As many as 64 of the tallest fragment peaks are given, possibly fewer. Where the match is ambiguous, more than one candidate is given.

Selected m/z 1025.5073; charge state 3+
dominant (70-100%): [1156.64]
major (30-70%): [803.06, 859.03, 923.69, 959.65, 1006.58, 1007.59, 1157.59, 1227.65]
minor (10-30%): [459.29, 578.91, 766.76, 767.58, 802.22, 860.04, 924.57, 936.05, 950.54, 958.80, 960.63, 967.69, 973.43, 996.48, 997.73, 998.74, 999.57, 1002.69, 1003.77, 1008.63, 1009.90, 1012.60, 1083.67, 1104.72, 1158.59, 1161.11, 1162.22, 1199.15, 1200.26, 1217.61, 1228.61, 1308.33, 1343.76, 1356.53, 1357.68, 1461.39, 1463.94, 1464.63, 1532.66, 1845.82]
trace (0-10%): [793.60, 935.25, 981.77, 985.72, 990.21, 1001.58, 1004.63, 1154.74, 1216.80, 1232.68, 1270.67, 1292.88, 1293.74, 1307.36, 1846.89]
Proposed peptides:
* MTTKDVTDAIESQNAQIAVGQLGGTPSVDK: strong, 90%
Modified residues: none
Chemical formula: C128H216N36O49S
Calculated monoisotopic mass: 3073.5238 Da
Mass error: -7.7 ppm
Matched intensity: 15%
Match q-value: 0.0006
Precursor neutral mass: 3073.500 Da
Order taken from the database: M1-K4, D5-A15, Q16-I17, V19-G20, Q21-D29
Assignments: y10 at 1001.58 | y26++ at 1307.36 | b15++ at 803.06 | b17++ at 923.69 | b18++ at 959.65 | b29++ at 1464.63 | b18-H2O++ at 950.54

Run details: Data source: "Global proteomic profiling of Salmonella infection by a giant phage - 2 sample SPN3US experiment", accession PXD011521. The study profiles the proteome of Salmonella enterica serovar Typhimurium cells infected with the giant phage SPN3US. It compares them with an uninfected culture at 20 minutes post infection. Each sample's gel lane was cut into six slices that were analysed separately. The sample was digested using trypsin. The measurements were made on LTQ Orbitrap Velos. Low-resolution MS/MS; allow 0.5 m/z on fragment masses.